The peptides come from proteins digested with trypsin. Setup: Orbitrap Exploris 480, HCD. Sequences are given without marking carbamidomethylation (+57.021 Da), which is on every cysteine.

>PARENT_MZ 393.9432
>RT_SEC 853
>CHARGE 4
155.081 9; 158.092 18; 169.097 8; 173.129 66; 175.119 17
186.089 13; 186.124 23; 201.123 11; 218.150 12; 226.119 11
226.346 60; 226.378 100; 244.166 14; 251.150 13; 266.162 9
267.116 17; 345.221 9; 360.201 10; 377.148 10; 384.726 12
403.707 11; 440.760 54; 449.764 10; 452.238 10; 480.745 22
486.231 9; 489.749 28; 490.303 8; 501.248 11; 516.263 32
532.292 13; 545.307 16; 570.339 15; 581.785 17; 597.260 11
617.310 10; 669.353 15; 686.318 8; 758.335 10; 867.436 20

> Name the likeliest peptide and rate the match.
NAGPAMAGPHHWQAK (confidence 0.99)

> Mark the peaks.
a2 at 158.092 | b2 at 186.089 | y2-NH3 at 201.123 | y2 at 218.150 | int AGP at 226.119 | y6^2 at 403.707 | y7^2 at 452.238 | y8^2 at 480.745 | y9^2 at 516.263 | y4 at 532.292 | y10^2 at 581.785 | y11^2 at 617.310 | y5 at 669.353 | int PHHWQ at 686.318

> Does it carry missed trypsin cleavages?
No.

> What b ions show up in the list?
b2.

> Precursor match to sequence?
Taking 393.9427 as the calculated m/z, the error equals +1.4 ppm.